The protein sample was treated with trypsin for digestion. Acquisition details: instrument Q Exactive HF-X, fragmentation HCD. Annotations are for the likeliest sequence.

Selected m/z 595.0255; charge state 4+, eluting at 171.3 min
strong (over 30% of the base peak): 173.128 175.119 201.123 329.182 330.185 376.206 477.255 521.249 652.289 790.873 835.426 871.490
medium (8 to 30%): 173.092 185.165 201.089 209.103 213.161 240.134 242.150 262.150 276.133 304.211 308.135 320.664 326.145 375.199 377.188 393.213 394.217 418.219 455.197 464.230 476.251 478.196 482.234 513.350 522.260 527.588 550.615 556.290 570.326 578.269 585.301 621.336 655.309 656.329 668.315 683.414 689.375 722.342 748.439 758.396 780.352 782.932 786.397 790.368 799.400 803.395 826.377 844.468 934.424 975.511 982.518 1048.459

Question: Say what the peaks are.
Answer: 175.119 is y1 +R, 464.230 is y4 +GTM, 521.249 is y5 +G, 652.289 is y6 +M, 780.352 is y7 +Q, 934.424 is y9 +PG, 1048.459 is y10 +N, 326.145 is b3 +TSH, 522.260 is b5 +PV, 621.336 is b6 +V, 835.426 is b8 +VD, 418.219 is b8 2+, 722.342 is b13 2+, 308.135 is b3-H2O, 790.368 is b15-H2O 2+, 790.873 is b15-NH3 2+

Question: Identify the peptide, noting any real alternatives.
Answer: TSHPVVVDMPEHNPGQMGGTMR [0.99]

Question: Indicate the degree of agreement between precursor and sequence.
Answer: Using the theoretical m/z of 595.0266, one obtains an error of -1.9 ppm.

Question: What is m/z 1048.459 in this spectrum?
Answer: The identity of the m/z 1048.459 peak is y10: the last 10 residues (NPGQMGGTMR), charge 1+.

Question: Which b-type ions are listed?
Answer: b3, b5, b6, b8 and b13.

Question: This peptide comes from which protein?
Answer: CTP synthase (CTPS1, A0A8I3X1I2, Callithrix jacchus), residues 435 to 456.